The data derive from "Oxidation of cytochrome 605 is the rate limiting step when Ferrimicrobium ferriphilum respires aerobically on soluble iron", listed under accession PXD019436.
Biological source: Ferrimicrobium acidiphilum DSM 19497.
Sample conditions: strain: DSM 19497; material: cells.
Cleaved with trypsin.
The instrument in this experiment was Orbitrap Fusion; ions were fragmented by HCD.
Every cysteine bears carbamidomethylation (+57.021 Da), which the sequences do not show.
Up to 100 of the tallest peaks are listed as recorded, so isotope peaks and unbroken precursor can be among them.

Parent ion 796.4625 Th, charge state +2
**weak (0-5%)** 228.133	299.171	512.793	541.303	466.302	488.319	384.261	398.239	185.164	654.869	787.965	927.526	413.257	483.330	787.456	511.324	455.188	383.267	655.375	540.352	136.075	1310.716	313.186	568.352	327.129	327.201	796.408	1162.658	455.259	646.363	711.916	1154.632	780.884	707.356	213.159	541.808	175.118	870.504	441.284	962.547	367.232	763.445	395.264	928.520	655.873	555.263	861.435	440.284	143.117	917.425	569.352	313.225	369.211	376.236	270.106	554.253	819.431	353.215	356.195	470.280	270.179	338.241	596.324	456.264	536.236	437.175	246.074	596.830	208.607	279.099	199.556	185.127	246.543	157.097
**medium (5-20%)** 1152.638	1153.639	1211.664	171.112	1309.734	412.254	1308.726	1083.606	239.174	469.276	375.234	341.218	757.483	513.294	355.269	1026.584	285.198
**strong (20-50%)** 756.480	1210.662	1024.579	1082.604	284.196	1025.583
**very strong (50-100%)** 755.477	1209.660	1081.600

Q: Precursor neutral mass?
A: It comes to 1590.910 Da, via (m/z − 1.00728) × 2.

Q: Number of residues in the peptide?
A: 17 residues.

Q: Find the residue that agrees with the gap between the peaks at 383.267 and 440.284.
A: A difference of 57.017 is observed; it matches glycine (G), residue mass 57.021.

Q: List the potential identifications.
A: VALVGAGPGDPGLITVR - 99%

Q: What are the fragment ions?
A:
m/z 755.477: y7
m/z 1209.660: y13
m/z 1081.600: y11
m/z 756.480: y7 isotope
m/z 1210.662: y13 isotope
m/z 1024.579: y10
m/z 1082.604: y11 isotope
m/z 284.196: b3
m/z 1025.583: y10 isotope
m/z 1152.638: y12
m/z 1153.639: y12 isotope
m/z 1211.664: y13 2nd isotope
m/z 171.112: b2
m/z 1309.734: y14 isotope
m/z 1308.726: y14
m/z 1083.606: y11 2nd isotope
m/z 375.234: y3
m/z 341.218: int(ALVG)
m/z 757.483: y7 2nd isotope
m/z 355.269: a4
m/z 1026.584: y10 2nd isotope
m/z 285.198: b3 isotope
m/z 228.133: int(VGA)
m/z 512.793: y10 2+
m/z 541.303: y11 2+
m/z 488.319: y4
m/z 185.164: int(LV-CO)
m/z 654.869: y14 2+
m/z 927.526: y9
m/z 483.330: a6
m/z 787.456: precursor-H2O 2+
m/z 511.324: b6
m/z 383.267: b4
m/z 655.375: y14 2+ isotope
m/z 327.129: int(GPGD)
m/z 455.259: y9-H2O 2+
m/z 1154.632: y12 2nd isotope
m/z 213.159: int(LV)
m/z 541.808: y11 2+ isotope
m/z 175.118: y1
m/z 870.504: y8
m/z 655.873: y14 2+ 2nd isotope
m/z 440.284: b5
m/z 143.117: a2
m/z 376.236: y3 isotope
m/z 270.106: int(PGD)
m/z 819.431: b10-H2O
m/z 270.179: int(LVG)
m/z 596.324: y13-H2O 2+
m/z 596.830: y13-H2O 2+ isotope
m/z 185.127: int(AL)
m/z 157.097: int(VG)

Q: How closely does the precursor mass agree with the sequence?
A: Taking 796.4619 as the calculated m/z, the error equals +0.7 ppm.